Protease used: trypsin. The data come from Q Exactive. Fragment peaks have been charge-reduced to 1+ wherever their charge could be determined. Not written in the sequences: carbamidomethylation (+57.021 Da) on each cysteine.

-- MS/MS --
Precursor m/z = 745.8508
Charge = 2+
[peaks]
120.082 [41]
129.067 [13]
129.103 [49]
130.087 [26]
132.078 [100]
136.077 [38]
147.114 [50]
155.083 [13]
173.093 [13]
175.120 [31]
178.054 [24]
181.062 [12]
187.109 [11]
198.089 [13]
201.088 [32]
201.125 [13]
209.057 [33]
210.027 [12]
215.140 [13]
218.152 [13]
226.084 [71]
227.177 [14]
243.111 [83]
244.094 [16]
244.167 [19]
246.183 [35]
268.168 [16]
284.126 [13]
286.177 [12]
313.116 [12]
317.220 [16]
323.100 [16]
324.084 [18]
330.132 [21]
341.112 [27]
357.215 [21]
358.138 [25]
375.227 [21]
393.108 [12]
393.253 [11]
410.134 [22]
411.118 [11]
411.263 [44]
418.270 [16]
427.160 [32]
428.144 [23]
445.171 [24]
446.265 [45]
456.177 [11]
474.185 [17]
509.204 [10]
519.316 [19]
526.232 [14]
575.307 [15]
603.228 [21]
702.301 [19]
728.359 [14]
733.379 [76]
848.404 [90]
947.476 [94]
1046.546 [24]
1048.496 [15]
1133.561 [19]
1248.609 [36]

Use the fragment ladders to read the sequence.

The precursor sits at m/z 745.8508 with charge 2+, so the neutral mass is 1489.687 Da.

The y-ion series, read from the C-terminus, with a start of 19.018 (water plus a proton):
y1 147.114: +128.096 = K
y2 246.183: +99.069 = V
y3 375.227: +129.044 = E
y4 446.265: +71.038 = A
y5 575.307: +129.042 = E
y7 733.379: +158.072 = perhaps A + S, or G + T (order unknown)
y8 848.404: +115.025 = tentatively D
y9 947.476: +99.072 = V
y10 1046.546: +99.070 = V
y12 1248.609: +202.063 = perhaps A + M, or D + S (order unknown)
From the last y ion to the whole peptide (MH+): 242.09 = perhaps N + Q (order unknown)

Here is the b series, read from the N-terminus and starting from a proton (1.007):
b2 243.111: +242.104 = perhaps N + Q (order unknown)
b3 358.138: +115.027 = D
b4 445.171: +87.033 = S

Combined: [242.104 Da]DSVV[115.025 Da][158.072 Da]EAEVK. These steps give only the mass of each gap.

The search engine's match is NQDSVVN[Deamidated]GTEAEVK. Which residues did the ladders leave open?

The gap of 242.104 is NQ, calculated 242.102.
The gap of 115.025 is N[Deamidated], calculated 115.027.
The gap of 158.072 is GT, calculated 158.069.
The whole peptide comes to 1489.690 Da, against 1489.687 measured.

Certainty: confident, 99%
What each peak is: [(947.476, "y9"), (848.404, "y8"), (243.111, "b2"), (733.379, "y7"), (226.084, "b2-NH3"), (147.114, "y1"), (129.103, "y1-H2O"), (446.265, "y4"), (1248.609, "y12"), (246.183, "y2"), (201.088, "int(EA)"), (427.160, "b4-H2O"), (341.112, "b3-NH3"), (130.087, "y1-NH3"), (358.138, "b3"), (445.171, "b4"), (1046.546, "y10"), (428.144, "b4-NH3"), (357.215, "y3-H2O"), (375.227, "y3"), (330.132, "int(EAE)"), (268.168, "int(SVV-H2O)"), (244.094, "int(QD)"), (575.307, "y5"), (526.232, "b5-H2O"), (173.093, "int(EA-CO)"), (286.177, "int(SVV)"), (187.109, "int(SV)")]